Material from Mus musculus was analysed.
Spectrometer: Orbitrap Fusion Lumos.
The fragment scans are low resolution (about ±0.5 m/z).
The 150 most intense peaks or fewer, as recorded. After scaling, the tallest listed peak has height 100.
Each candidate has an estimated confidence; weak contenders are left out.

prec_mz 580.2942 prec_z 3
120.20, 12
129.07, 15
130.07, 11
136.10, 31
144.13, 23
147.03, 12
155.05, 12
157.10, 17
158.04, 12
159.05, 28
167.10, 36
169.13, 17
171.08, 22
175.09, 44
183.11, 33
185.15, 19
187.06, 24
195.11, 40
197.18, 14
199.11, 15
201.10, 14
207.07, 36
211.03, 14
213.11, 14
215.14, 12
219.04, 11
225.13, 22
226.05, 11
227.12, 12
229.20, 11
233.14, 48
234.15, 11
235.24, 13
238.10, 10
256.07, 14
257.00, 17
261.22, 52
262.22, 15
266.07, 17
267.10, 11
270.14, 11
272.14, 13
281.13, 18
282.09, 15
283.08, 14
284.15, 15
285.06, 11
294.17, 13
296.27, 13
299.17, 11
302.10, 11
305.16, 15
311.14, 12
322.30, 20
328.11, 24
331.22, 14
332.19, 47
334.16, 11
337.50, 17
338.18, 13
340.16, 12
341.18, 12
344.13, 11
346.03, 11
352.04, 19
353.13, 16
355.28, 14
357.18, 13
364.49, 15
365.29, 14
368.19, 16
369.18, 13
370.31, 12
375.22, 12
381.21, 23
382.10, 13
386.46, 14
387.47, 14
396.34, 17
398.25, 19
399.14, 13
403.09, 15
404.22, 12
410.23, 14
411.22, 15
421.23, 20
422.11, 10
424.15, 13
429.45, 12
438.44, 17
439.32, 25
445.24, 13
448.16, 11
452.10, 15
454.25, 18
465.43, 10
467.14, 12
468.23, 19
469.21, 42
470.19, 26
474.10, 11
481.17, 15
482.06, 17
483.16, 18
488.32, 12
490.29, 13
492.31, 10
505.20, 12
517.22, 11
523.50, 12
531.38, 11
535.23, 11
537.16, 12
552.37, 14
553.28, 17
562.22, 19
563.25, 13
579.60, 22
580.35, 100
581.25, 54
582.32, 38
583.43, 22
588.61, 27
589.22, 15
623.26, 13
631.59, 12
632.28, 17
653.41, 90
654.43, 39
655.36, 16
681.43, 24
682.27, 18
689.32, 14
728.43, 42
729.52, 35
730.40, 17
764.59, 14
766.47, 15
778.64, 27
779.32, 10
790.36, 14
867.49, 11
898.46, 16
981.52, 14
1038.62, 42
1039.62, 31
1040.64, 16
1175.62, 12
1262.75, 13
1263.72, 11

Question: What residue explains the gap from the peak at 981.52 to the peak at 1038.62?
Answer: For a gap of 57.10, the match is glycine (G), with residue mass 57.02.

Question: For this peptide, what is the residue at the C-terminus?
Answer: Arginine, written R.

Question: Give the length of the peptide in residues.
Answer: Peptide length = 15 residues.

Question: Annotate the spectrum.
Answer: 157.10: y1-H2O; 175.09: y1; 183.11: b2-H3PO4; 281.13: b2; 305.16: y2-NH3; 469.21: y3; 582.32: y4; 588.61: y10^2+; 653.41: y5; 654.43: y5 13C; 681.43: y12^2+; 766.47: y6; 867.49: y7; 981.52: y8; 1038.62: y9; 1039.62: y9 13C; 1175.62: y10

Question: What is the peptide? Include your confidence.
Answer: LS(+79.97)PVSHGNTIALFFR, strong, 95%; LSPVS(+79.97)HGNTIALFFR, very weak, 5%

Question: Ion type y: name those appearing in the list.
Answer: y1, y3, y4, y5, y6, y7, y8, y9, y10 and y12.

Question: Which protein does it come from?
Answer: Ribosome quality control complex subunit TCF25 (Tcf25, Q8R3L2), residues 601 to 615.

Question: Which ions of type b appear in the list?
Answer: b2.

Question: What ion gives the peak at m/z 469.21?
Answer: That's y3 at m/z 469.21, in other words the last 3 residues (FFR), charge 1+.